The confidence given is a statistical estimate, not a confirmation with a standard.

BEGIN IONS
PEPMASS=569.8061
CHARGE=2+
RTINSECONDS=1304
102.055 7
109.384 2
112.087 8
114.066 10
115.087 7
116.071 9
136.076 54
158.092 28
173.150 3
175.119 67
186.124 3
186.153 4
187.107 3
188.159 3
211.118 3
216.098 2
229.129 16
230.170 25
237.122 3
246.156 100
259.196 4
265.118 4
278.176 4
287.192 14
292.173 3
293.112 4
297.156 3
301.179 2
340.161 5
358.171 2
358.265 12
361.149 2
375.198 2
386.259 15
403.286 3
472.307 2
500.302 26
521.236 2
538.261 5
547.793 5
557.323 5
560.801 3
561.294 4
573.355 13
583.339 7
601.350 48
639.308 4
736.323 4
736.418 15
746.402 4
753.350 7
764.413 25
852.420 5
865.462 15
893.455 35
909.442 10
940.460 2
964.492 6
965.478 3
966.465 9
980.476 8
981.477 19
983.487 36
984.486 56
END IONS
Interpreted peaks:
175.119 y1 +R
246.156 y2 +A
375.198 y3 +E
538.261 y4 +Y
639.308 y5 +T
753.350 y6 +N
852.420 y7 +V
287.192 b1 +[TMT6plex]-G
386.259 b2 +V
500.302 b3 +N
601.350 b4 +T
764.413 b5 +Y
893.455 b6 +E
964.492 b7 +A
158.092 y1-NH3
229.129 y2-NH3
358.171 y3-NH3
521.236 y4-NH3
736.323 y6-NH3
583.339 b4-H2O
746.402 b5-H2O
259.196 a1
358.265 a2
472.307 a3
573.355 a4
736.418 a5
865.462 a6
560.801 p-H2O²⁺
561.294 p-NH3²⁺
216.098 int. NT
237.122 int. TY-CO
265.118 int. TY
293.112 int. YE
102.055 imm E
112.087 imm R-NH3
136.076 imm Y
230.170 whole tag
Leading candidate: [TMT6plex]-GVNTYEAR
Assignment confidence: firm
Runners-up: none close
Modified residues: a TMT 6/10/11-plex tag on the N-terminus; Formula: C46[13C]4H80N13[15N]O16; Calculated mass: 1137.5981 Da; Error: -0.4 ppm; Intensity explained: 73%; Cleavages seen: 7 of 7; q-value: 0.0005; Residues whose order the peaks leave open: none

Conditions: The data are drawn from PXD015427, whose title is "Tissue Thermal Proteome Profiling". Source species: Rattus norvegicus. Peptides were produced with trypsin as the protease. Setup: Q Exactive, HCD.